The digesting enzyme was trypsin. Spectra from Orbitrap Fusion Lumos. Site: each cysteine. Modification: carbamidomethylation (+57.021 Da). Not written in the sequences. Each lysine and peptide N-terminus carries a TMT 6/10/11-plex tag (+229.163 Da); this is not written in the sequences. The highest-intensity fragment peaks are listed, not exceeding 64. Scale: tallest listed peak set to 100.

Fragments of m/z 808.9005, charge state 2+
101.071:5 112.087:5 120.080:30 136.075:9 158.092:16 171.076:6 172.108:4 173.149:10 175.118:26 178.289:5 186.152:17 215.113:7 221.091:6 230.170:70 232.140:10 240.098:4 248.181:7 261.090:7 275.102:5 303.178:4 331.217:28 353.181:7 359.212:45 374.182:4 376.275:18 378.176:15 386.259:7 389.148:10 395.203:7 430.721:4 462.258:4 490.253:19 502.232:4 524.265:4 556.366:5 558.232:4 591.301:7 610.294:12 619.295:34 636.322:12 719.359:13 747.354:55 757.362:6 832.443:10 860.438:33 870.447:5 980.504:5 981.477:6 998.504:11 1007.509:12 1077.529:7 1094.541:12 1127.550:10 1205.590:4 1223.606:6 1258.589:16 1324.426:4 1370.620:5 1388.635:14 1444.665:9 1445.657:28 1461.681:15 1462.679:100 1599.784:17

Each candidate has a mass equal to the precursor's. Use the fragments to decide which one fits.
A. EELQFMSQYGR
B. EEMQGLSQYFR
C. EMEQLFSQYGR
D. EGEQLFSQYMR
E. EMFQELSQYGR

Answer: C
Tally of matched b and y ions: 8 for A, 7 for B, 16 for C, 3 for D and 10 for E.

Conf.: 99%
Explained peaks: 101.071 [immonium Q] | 112.087 [immonium R-17] | 120.080 [immonium F] | 136.075 [immonium Y] | 158.092 [y1-17] | 175.118 [y1] | 215.113 [y2-17] | 221.091 [int YG] | 230.170 [cleaved tag] | 232.140 [y2] | 261.090 [int ME] | 331.217 [a1] | 359.212 [b1] | 378.176 [y3-17] | 389.148 [int MEQ] | 395.203 [y3] | 462.258 [a2] | 490.253 [b2] | 502.232 [int MEQL] | 591.301 [a3] | 610.294 [y5] | 619.295 [b3] | 719.359 [a4] | 747.354 [b4] | 757.362 [y6] | 832.443 [a5] | 860.438 [b5] | 870.447 [y7] | 981.477 [y8-17] | 998.504 [y8] | 1007.509 [b6] | 1094.541 [b7] | 1127.550 [y9] | 1258.589 [y10]